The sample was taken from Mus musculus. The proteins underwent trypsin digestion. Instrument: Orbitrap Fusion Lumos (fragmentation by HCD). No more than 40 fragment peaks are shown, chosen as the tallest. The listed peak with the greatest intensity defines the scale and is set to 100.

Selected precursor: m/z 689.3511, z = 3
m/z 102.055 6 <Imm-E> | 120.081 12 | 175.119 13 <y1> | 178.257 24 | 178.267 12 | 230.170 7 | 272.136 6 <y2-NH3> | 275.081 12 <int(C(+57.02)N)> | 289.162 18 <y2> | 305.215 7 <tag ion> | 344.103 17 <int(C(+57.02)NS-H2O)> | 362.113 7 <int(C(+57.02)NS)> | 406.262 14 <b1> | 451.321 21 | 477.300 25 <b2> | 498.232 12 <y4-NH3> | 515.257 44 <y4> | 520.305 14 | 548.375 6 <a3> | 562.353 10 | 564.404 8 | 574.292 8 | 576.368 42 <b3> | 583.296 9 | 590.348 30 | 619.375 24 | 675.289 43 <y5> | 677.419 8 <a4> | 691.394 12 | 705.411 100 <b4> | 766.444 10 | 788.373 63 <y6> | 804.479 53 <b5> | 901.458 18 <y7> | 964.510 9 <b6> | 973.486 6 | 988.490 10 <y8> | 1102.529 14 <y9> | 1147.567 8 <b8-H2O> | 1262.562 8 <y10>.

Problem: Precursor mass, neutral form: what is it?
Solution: It is 2065.031 Da, since (m/z − 1.00728) × 3 gives that value.

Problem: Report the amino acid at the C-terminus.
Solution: The residue is arginine (R).

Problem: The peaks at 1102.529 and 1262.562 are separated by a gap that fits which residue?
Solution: Between the peaks lies a gap of 160.033, matching cysteine (C) with carbamidomethylation, for which the residue mass is 160.031.

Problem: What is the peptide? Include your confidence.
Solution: (+304.21)-TAVEVC(+57.02)NSILC(+57.02)PENR (0.99)

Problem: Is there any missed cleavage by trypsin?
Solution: No, none.

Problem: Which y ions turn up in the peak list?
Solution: y1, y2, y4, y5, y6, y7, y8, y9 and y10.

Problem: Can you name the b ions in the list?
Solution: b1, b2, b3, b4, b5 and b6.